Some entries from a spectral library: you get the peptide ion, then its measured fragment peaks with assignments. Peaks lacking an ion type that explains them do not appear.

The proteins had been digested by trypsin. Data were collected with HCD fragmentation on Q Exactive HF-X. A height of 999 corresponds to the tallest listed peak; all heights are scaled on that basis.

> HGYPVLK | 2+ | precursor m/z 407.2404
110.07 999 imm. H
129.10 704 y1-H2O
130.09 255 y1-NH3
136.08 128 imm. Y
147.11 386 y1
228.11 50 b4^2
260.20 104 y2
340.15 61 b3-H2O
358.16 239 b3
455.21 44 b4
456.32 51 y4
526.29 47 a5
554.28 227 b5
639.37 44 a6
667.37 64 b6
676.41 83 y6
Reliability: firm

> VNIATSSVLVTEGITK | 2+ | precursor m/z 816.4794
129.10 113 y1-H2O
147.12 174 y1
186.13 138 a2
197.09 96 b2-NH3
214.12 999 b2
248.16 87 y2
296.20 89 LVT-H2O internal
299.18 72 NIA internal
312.16 222 VTE-H2O internal
314.21 174 LVT internal
327.21 364 b3
330.17 265 VTE internal
398.25 181 b4
418.27 111 y4
443.26 567 LVTE internal
547.32 73 y5
648.37 201 y6
747.44 150 y7
860.52 276 y8
959.60 107 y9
1046.63 166 y10
1133.66 246 y11
1234.70 336 y12
1305.75 293 y13
Reliability: firm

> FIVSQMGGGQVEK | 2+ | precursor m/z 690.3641
101.07 58 imm. Q
102.06 58 imm. E
104.05 157 imm. M
120.08 333 imm. F
129.10 272 y1-H2O
130.09 50 y1-NH3
147.11 122 y1
187.11 74 VS internal
188.11 46 SQ-CO internal
198.09 39 SQ-H2O internal
216.10 119 SQ internal
233.17 999 a2
258.15 81 y2-H2O
261.16 857 b2
276.16 58 y2
297.16 44 VSQ-H2O internal
315.17 64 VSQ internal
360.23 111 b3
375.23 60 y3
458.23 57 y9-H2O^2
560.31 51 y5
617.34 75 y6
674.36 400 y7
805.40 335 y8
916.43 97 y9-NH3
933.46 84 y9
1020.49 503 y10
1119.56 398 y11
Reliability: firm

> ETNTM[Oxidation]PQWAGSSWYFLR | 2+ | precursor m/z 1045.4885
120.08 35 imm. F
175.12 137 y1
213.09 39 b2-H2O
216.10 59 TN internal
226.12 140 PQ internal
249.09 70 TM[Oxidation] internal
288.21 81 y2
327.13 81 b3-H2O
345.15 55 b3
363.14 48 NTM[Oxidation] internal
412.20 70 PQW internal
428.18 269 b4-H2O
435.28 134 y3
446.19 160 b4
575.22 189 b5-H2O
593.23 116 b5
598.34 104 y4
749.38 171 y12^2
784.43 57 y5
871.46 74 y6
958.49 77 y7
1013.49 176 precursor-CH4SO^2
1015.51 409 y8
1086.55 442 y9
1272.63 277 y10
1400.70 47 y11
1480.73 32 y12-NH3
1497.75 999 y12
1644.78 44 y13
Reliability: firm

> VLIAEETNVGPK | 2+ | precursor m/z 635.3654
129.10 225 y1-H2O
130.09 80 y1-NH3
147.12 231 y1
185.17 791 a2
213.16 999 b2
244.17 89 y2
301.19 254 y3
326.25 152 b3
400.26 74 y4
615.36 131 y6
726.40 86 y7-H2O
744.40 261 y7
873.44 480 y8
944.48 924 y9
1057.57 517 y10
Reliability: firm

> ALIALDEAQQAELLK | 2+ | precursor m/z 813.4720
129.10 217 y1-H2O
130.09 156 y1-NH3
147.11 386 y1
157.14 500 a2
185.13 999 b2
199.18 307 LI-CO internal
215.14 90 EL-CO internal
227.18 193 LI internal
229.12 59 LD internal
243.14 68 EL internal
260.20 195 y2
298.22 981 b3
300.16 62 ALD internal
341.26 169 a4
356.22 67 ELL internal
369.25 805 b4
373.28 158 y3
413.25 61 IALD internal
454.35 78 a5
482.34 92 b5
502.33 164 y4
573.37 185 y5
701.43 156 y6
829.49 223 y7
900.53 342 y8
1011.56 66 y9-H2O
1029.57 268 y9
1127.58 69 y10-NH3
1144.60 867 y10
1257.69 496 y11
1328.73 502 y12
1441.81 70 y13
Reliability: firm